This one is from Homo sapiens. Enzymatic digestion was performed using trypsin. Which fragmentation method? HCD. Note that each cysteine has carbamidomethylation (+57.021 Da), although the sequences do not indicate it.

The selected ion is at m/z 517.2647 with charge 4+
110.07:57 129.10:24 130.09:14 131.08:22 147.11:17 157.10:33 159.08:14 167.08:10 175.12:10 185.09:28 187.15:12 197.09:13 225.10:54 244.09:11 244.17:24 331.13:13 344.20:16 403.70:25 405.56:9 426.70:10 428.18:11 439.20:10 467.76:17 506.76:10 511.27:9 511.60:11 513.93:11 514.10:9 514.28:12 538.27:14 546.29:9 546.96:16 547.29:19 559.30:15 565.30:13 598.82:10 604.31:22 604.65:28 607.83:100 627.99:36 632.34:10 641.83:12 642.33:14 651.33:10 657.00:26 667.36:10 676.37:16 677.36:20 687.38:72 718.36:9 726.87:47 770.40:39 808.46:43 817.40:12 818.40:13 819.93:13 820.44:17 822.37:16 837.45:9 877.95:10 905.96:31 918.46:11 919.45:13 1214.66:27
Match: PSAGN[+0.9840]VSTHPSLSQRPGGSTK (0.99)
Modified residues: deamidation on N5
Matched intensity: 56%
Cleavages seen: 11 of 20
From protein: Trans-Golgi network integral membrane protein 2 (TGOLN2, O43493)
Organism: Homo sapiens
Annotation: 147.11 is y1, 546.29 is y6, 344.20 is y10^3, 559.30 is y11^2, 1214.66 is y12, 607.83 is y12^2, 405.56 is y12^3, 676.37 is y13^2, 770.40 is y15^2, 513.93 is y15^3, 819.93 is y16^2, 546.96 is y16^3, 905.96 is y18^2, 604.31 is y18^3, 627.99 is y19^3, 657.00 is y20^3, 185.09 is b2, 428.18 is b5, 426.70 is b9^2, 129.10 is y1-H2O, 130.09 is y1-NH3, 598.82 is y12-H2O^2, 667.36 is y13-H2O^2, 167.08 is b2-H2O, 157.10 is a2, 131.08 is SA-CO internal, 159.08 is SA internal, 244.09 is AGN[+0.9840] internal, 331.13 is SAGN[+0.9840] internal, 110.07 is immonium H, 547.29 is y16^3 13C, 604.65 is y18^3 13C, 820.44 is y16^2 13C